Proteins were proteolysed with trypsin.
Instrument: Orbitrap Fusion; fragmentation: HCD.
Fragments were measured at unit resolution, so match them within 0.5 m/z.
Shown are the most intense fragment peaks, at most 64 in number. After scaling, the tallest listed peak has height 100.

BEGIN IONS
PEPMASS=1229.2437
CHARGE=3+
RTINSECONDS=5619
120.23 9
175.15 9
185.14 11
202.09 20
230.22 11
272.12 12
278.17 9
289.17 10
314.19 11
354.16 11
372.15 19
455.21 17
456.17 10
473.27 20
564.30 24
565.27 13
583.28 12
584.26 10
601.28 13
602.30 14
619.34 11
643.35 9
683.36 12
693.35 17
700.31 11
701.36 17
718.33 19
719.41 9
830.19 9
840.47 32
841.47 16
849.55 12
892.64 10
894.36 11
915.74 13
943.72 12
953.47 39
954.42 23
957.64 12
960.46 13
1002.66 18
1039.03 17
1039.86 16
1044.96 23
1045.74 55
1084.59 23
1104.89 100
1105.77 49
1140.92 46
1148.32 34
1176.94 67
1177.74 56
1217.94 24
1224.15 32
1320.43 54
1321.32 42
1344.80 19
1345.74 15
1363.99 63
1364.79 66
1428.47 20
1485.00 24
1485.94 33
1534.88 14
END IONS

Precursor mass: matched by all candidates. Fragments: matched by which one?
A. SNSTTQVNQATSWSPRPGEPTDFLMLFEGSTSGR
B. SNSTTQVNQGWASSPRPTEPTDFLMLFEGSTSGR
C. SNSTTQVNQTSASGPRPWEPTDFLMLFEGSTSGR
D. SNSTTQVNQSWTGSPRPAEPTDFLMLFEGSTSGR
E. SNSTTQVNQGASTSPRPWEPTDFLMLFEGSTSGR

D, namely SNSTTQVNQSWTGSPRPAEPTDFLMLFEGSTSGR.

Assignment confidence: 99%
Fragment matches: 120.23 imm(F), 175.15 y1, 185.14 b2-NH3, 202.09 b2, 272.12 b3-NH3, 289.17 b3, 372.15 b4-H2O, 473.27 b5-H2O, 564.30 y6, 601.28 b6-H2O, 602.30 b6-NH3, 619.34 b6, 693.35 y7, 700.31 b7-H2O, 701.36 b7-NH3, 718.33 b7, 719.41 b7 13C, 840.47 y8, 841.47 y8 13C, 953.47 y9, 954.42 y9 13C, 960.46 b9, 1084.59 y10, 1104.89 y20 2+, 1148.32 y21 2+, 1176.94 y22 2+, 1320.43 y24 2+, 1344.80 y12, 1345.74 y12 13C, 1363.99 y25 2+, 1485.00 y27 2+